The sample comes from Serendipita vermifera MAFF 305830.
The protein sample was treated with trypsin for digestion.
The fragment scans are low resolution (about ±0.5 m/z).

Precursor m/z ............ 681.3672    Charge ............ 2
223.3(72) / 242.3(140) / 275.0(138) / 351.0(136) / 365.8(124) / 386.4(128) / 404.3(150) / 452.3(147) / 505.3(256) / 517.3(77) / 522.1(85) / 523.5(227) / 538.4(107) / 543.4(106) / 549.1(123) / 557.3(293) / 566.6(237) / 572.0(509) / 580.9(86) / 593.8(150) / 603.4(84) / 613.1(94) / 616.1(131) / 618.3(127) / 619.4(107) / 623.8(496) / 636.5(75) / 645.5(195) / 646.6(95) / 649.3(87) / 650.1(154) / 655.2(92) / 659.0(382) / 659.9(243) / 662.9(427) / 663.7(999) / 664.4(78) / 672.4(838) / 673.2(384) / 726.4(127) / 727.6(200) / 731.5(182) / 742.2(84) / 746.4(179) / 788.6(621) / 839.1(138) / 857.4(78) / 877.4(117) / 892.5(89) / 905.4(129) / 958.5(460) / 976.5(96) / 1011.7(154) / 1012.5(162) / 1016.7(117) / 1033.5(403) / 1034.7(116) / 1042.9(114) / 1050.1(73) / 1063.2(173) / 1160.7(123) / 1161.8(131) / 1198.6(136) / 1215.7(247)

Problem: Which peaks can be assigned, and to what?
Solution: 404.3 (y3 or b4); 505.3 (y4); 557.3 (b6-NH3); 572.0 (y11-H2O++); 580.9 (y11++); 603.4 (a7); 618.3 (y5); 672.4 (precursor-H2O++); 726.4 (b8-H2O); 731.5 (y6); 788.6 (y7); 857.4 (b9); 958.5 (y9 or b10); 1160.7 (y11); 1198.6 (b12-NH3); 1215.7 (b12)

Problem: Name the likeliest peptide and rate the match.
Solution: SNTTGLGLLTEQK
Confidence in the match: 0.99
Lower-ranked matches: none

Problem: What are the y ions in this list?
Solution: y4, y5, y6, y7 and y11.

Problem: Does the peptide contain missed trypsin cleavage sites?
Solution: None present.